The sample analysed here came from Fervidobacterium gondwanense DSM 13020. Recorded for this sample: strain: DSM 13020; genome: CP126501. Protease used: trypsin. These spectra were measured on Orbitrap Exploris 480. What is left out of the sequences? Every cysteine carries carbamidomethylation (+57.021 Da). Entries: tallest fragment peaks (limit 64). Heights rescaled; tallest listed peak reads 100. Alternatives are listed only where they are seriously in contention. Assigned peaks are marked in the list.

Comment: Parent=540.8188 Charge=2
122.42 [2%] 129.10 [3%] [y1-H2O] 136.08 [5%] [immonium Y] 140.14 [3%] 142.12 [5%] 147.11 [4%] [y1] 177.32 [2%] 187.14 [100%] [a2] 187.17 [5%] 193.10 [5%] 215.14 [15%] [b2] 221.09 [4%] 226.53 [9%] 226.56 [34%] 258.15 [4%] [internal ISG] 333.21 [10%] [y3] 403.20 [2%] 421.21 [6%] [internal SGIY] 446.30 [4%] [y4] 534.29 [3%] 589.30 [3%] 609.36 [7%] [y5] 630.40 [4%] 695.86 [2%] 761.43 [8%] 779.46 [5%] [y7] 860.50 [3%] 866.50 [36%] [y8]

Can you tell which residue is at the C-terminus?
Lysine, i.e. K.

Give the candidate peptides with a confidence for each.
TISGIYLSVK - confident

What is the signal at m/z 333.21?
The annotation at m/z 333.21 is y3, which stands for the last 3 residues (SVK), charge 1+.

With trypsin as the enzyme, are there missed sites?
Zero.